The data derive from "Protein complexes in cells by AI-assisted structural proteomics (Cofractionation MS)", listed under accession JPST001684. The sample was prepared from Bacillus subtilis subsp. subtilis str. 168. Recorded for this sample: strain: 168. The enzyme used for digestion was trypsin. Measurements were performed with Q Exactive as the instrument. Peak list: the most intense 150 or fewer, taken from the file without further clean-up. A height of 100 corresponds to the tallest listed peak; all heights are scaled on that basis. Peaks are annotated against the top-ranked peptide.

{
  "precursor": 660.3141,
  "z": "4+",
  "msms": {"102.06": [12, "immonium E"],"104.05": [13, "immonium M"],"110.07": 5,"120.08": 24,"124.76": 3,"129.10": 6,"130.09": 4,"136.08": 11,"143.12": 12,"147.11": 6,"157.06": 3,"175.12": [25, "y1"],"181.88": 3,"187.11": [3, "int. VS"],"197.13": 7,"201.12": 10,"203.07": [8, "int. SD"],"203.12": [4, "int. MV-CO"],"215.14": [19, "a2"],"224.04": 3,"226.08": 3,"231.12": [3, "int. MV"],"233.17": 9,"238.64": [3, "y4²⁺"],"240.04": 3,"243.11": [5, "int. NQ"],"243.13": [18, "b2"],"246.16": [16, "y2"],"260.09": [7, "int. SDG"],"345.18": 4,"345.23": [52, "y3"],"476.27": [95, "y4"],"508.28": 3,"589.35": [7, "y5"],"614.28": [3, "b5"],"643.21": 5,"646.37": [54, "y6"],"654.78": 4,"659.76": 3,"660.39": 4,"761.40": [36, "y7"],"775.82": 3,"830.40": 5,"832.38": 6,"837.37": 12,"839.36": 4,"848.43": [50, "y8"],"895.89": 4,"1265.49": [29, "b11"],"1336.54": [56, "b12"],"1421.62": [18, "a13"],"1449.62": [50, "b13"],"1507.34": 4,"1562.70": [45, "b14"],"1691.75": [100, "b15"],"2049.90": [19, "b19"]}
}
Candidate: IENQEGVDNIDAILEVSDGLMVAR with a calcium ion in place of two protons (+37.947 Da); the site is not settled
Estimated probability: 90%
Protein match: Pyruvate kinase (pyk, P80885)
Position in protein: 221-244
Organism: Bacillus subtilis
Neutral mass: 2637.227 Da